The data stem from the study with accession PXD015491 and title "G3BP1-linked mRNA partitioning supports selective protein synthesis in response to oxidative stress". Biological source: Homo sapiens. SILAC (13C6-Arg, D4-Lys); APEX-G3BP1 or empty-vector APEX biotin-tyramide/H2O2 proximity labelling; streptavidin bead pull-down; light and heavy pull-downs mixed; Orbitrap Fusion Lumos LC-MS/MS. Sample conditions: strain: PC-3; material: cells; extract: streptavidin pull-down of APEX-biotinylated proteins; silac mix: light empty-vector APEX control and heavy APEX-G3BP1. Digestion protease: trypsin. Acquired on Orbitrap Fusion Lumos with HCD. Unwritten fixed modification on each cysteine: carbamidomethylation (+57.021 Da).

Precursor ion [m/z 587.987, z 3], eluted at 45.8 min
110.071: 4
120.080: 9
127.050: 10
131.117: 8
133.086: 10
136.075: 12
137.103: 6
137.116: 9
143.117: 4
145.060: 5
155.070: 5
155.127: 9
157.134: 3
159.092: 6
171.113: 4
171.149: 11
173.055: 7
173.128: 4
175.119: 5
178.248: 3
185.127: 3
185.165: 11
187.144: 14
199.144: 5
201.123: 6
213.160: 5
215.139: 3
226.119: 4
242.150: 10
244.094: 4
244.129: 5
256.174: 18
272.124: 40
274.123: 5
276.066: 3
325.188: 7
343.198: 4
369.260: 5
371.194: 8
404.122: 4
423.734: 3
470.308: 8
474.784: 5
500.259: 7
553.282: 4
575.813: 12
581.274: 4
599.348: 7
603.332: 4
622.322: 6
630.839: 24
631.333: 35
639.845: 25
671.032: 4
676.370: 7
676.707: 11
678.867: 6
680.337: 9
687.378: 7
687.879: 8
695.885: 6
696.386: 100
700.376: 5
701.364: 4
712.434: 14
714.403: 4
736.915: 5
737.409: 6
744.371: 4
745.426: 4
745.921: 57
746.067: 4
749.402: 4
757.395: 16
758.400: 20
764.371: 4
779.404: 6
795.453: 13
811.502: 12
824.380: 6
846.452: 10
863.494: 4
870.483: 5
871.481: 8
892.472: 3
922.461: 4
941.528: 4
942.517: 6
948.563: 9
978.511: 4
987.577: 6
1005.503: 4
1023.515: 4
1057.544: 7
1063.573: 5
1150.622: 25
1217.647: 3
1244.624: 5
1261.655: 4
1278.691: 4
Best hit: GDVVLQSDHVIETLTK(+8)
Assignment confidence: 99%
Lower-ranked matches: none close
Modified residues: a heavy SILAC label on K16 | Matched intensity: 60% | Cleavages seen: 13 of 15 | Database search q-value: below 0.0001 | Source protein: Unconventional myosin-Ic (MYO1C, O00159) | Protein's organism: Homo sapiens
Fragment annotation: {"imm H": 110.071, "y1-H2O": 137.116, "a2": 145.060, "y1": 155.127, "internal VV-CO": 171.149, "b2": 173.055, "internal VL-CO": 185.165, "internal TL-CO": 187.144, "internal VV": 199.144, "internal VL": 213.160, "internal TL": 215.139, "internal LQ": 242.150, "a3": 244.129, "y2": 256.174, "b3": 272.124, "a4": 343.198, "y3": 369.260, "b4": 371.194, "y4": 470.308, "y8^2+": 474.784, "y10^2+": 575.813, "y5": 599.348, "y11-H2O^2+": 630.839, "y11-NH3^2+": 631.333, "y11^2+": 639.845, "y12-H2O^2+": 687.378, "y12-NH3^2+": 687.879, "y12^2+": 696.386, "y6": 712.434, "y13-H2O^2+": 736.915, "y13-NH3^2+": 737.409, "y13^2+": 745.921, "y14^2+": 795.453, "y7": 811.502, "y8": 948.563, "y10": 1150.622, "y11-NH3": 1261.655, "y11": 1278.691}